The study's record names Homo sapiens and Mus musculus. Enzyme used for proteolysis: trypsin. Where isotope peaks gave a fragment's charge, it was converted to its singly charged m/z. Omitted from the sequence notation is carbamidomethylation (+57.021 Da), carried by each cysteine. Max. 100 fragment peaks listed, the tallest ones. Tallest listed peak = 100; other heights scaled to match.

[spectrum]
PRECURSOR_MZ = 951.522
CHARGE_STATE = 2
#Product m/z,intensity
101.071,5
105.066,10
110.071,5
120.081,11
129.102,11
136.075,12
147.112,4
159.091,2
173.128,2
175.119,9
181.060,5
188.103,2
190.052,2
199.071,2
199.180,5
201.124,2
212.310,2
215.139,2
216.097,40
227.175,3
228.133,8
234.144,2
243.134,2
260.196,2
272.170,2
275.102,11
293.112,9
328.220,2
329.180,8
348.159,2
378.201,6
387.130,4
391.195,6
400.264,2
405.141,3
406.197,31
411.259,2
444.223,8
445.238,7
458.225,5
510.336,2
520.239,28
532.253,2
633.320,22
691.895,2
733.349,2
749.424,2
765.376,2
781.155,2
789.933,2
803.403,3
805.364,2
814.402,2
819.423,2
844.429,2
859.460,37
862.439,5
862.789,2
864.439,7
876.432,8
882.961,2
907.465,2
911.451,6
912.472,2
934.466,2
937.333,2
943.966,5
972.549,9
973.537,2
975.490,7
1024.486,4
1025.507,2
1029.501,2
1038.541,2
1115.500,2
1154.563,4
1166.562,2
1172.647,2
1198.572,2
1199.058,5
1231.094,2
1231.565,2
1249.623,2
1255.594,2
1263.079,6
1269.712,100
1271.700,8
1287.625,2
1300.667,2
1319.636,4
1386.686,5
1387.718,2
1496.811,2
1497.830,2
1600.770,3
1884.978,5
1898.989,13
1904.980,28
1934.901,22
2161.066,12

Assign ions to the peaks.
175.12: y1 | 859.46: y8 | 972.55: y9 | 1172.65: y11 | 1269.71: y12 | 691.90: y13^2 | 293.11: b2 | 406.20: b3 | 520.24: b4 | 633.32: b5 | 275.10: b2-H2O | 814.40: b7-NH3 | 912.47: b8-H2O | 378.20: a3 | 173.13: int. TV-CO | 201.12: int. TV | 228.13: int. IN | 391.20: int. YIN | 411.26: int. LPTV | 136.08: imm(Y)

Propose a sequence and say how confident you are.
(+42.01)-SYINLPTVLPSSPSKTR
Conf.: firm

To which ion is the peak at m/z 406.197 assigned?
The ion b3 gives the peak at m/z 406.197; it corresponds to the first 3 residues (SYI), charge 1+.

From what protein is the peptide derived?
Thymidine kinase, cytosolic (Tk1, P04184, Mus musculus), residues 2 to 18.

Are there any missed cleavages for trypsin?
Yes: after K15 (1 in all).